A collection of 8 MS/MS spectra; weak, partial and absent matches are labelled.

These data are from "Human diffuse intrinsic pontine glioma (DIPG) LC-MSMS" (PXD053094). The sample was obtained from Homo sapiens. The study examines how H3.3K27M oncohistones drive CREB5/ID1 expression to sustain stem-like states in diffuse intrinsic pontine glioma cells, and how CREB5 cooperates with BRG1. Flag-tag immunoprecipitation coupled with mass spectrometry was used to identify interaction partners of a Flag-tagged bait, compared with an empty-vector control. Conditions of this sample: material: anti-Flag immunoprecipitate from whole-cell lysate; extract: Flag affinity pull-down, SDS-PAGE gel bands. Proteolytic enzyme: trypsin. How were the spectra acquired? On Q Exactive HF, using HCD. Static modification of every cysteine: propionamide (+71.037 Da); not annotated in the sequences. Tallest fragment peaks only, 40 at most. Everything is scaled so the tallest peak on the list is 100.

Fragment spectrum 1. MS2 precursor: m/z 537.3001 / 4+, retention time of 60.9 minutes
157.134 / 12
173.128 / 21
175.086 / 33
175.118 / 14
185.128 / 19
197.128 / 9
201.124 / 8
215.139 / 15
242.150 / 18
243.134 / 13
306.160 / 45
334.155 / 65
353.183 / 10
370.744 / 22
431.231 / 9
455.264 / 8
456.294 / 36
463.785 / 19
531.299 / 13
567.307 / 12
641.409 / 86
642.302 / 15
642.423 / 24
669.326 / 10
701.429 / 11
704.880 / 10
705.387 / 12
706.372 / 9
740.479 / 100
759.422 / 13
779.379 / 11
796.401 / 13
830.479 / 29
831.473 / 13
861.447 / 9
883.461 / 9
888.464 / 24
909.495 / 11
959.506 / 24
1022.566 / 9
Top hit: KQQEQLQLQLLQQQHAGK
Certainty: low
Identified fragments: y10-NH3(2+) 567.31, y7-NH3 779.38, y7 796.40, b7 883.46, y8 909.50, y9 1022.57

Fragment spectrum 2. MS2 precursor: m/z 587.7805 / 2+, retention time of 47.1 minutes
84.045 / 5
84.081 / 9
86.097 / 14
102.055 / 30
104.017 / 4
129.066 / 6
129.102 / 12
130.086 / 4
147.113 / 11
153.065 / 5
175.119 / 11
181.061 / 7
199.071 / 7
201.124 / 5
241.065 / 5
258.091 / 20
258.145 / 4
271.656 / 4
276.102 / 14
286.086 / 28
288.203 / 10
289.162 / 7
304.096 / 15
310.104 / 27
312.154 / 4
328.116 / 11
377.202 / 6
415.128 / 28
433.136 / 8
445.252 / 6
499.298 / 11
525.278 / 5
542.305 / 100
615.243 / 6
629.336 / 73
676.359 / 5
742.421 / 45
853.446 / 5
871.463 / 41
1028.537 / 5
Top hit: ECELSPGVNR
Certainty: very high
Matched intensity: 72%
Identified fragments: imm(E-H2O) 84.05, imm(L/I) 86.10, a1 102.06, y1 175.12, internal-LS 201.12, y5(2+) 271.66, a2 276.10, b2-H2O 286.09, y2 289.16, b2 304.10, b3-H2O 415.13, b3 433.14, y4 445.25, y5-NH3 525.28, y5 542.31, b5-H2O 615.24, y6 629.34, y7 742.42, y8-H2O 853.45, y8 871.46

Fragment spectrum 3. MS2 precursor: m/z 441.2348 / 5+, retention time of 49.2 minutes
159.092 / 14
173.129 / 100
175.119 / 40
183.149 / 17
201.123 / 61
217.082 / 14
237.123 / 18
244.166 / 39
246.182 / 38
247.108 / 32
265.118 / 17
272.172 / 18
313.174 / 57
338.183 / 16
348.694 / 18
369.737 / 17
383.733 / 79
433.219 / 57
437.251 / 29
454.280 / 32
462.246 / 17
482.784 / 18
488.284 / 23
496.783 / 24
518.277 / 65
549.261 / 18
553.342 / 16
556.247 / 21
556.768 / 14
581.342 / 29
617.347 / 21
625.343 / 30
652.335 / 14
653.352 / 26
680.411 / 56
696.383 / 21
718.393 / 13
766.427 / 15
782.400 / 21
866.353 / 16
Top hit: RSPSKPLPEVTDEYKNDVK
Certainty: low
Identified fragments: y2 246.18, b7(2+) 383.73, b9(2+) 496.78

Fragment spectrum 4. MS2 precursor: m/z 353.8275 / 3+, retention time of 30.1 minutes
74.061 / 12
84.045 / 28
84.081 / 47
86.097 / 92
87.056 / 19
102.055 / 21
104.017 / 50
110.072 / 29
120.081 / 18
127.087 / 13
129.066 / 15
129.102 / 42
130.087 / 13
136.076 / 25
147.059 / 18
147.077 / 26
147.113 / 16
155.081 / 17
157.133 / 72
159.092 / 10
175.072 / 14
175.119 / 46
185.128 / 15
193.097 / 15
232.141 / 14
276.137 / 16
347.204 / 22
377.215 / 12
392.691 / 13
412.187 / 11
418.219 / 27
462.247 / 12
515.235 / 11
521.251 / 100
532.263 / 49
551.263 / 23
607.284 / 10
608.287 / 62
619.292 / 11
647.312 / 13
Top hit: CTHWAEGGK
Certainty: high
Matched intensity: 24%
Identified fragments: y1(2+) 74.06, imm(E-H2O) 84.05, imm(K-NH3) 84.08, imm(E) 102.06, imm(H) 110.07, y1-H2O 129.10, y1-NH3 130.09, a1 147.06, y1 147.11, imm(W) 159.09, y7(2+) 392.69, y6 647.31

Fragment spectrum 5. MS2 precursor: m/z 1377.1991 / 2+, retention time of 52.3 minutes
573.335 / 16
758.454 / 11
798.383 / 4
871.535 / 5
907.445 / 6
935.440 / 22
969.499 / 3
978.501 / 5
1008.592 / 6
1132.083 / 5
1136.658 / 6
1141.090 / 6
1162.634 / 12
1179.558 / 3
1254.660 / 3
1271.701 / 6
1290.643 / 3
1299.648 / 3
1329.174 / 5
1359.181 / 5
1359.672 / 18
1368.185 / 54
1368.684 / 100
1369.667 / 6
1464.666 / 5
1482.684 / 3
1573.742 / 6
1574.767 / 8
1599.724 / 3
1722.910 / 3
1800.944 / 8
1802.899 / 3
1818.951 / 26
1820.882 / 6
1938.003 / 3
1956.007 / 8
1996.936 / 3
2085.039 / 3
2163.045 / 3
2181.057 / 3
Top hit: GVAMNPVEHPFGGGNH(+15.99)QHIGKPSTIR
Certainty: high
Matched intensity: 80%
Identified fragments: y5 573.34, y7 758.45, b8 798.38, y8 871.54, a9 907.45, b9 935.44, y18-H2O(2+) 969.50, y18(2+) 978.50, y9 1008.59, y21-H2O(2+) 1132.08, y10 1136.66, y21(2+) 1141.09, b11 1179.56, y11-H2O 1271.70, y24-NH3(2+) 1290.64, p-H2O(2+) 1368.19, p-NH3(2+) 1368.68, b15 1464.67, b16-H2O 1599.72, y17-H2O 1800.94, y17 1818.95, y18-H2O 1938.00, y18 1956.01, y19 2085.04, b21-H2O 2163.05, b21 2181.06

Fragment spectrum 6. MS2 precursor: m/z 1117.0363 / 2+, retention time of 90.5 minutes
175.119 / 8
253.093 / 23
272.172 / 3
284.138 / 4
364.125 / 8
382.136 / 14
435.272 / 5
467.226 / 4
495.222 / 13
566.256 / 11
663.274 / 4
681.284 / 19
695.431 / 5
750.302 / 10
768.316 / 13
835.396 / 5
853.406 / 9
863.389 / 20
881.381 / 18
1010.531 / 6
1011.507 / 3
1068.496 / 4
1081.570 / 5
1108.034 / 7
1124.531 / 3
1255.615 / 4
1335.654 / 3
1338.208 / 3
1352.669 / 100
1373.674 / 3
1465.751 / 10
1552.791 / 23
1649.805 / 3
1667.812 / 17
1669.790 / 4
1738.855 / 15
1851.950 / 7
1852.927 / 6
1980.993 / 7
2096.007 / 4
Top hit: HDELADSLPCAEGEFIFLR
Certainty: very high
Matched intensity: 84%
Identified fragments: y1 175.12, b2 253.09, b3-H2O 364.13, b3 382.14, y3 435.27, a4 467.23, b4 495.22, b5 566.26, b6-H2O 663.27, b6 681.28, y5 695.43, b7-H2O 750.30, b7 768.32, b8-H2O 863.39, y8 1010.53, y9 1081.57, p-H2O(2+) 1108.03, y10 1255.62, y11-NH3 1335.65, y11 1352.67, y12 1465.75, y13 1552.79, y14-H2O 1649.81, y14 1667.81, y15 1738.86, y17 1980.99, y18 2096.01

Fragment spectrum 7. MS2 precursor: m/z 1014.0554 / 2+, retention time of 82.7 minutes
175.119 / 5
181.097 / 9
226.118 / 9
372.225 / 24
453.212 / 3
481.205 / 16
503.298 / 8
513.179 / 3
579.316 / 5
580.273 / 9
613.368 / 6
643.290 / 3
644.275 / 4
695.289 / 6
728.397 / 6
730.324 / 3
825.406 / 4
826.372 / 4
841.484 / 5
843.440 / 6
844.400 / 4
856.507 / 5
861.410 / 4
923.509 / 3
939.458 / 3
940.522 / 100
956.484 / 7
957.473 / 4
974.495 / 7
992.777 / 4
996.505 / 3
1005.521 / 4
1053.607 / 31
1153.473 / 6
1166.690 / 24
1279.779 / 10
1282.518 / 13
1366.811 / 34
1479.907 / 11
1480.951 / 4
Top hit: GNGTSMISLIIPPKDQISR
Certainty: high
Matched intensity: 65%
Identified fragments: y1 175.12, y4 503.30, b7-H2O 643.29, b7-NH3 644.28, y6-H2O 728.40, b8-H2O 730.32, b9-NH3 844.40, b9 861.41, y8-NH3 923.51, y8 940.52, b10-H2O 956.48, b10-NH3 957.47, b10 974.50, p-NH3(2+) 1005.52, y9 1053.61, y10 1166.69, y11 1279.78, y12 1366.81, y13 1479.91

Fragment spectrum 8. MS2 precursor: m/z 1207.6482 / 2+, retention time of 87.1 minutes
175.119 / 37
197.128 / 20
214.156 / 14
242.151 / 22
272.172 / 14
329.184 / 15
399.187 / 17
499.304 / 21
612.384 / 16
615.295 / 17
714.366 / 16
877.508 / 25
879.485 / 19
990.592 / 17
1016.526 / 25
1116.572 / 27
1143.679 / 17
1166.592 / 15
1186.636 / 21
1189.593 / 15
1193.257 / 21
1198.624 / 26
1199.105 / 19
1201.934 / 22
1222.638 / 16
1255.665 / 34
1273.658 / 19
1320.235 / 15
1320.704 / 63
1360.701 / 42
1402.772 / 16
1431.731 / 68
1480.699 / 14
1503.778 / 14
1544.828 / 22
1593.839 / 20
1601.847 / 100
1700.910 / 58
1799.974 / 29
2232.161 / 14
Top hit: ITEGDVVVGIASSGLHSNGFSLVR
Certainty: high
Matched intensity: 56%
Identified fragments: y1 175.12, b2-H2O 197.13, internal-GIA 242.15, internal-GIAS 329.18, b6 615.30, b7 714.37, y9 1016.53, y11 1186.64, p-H2O(2+) 1198.62, y12-H2O 1255.67, y12 1273.66, y13 1360.70, y14 1431.73, y15 1544.83, y16 1601.85, y17 1700.91, y18 1799.97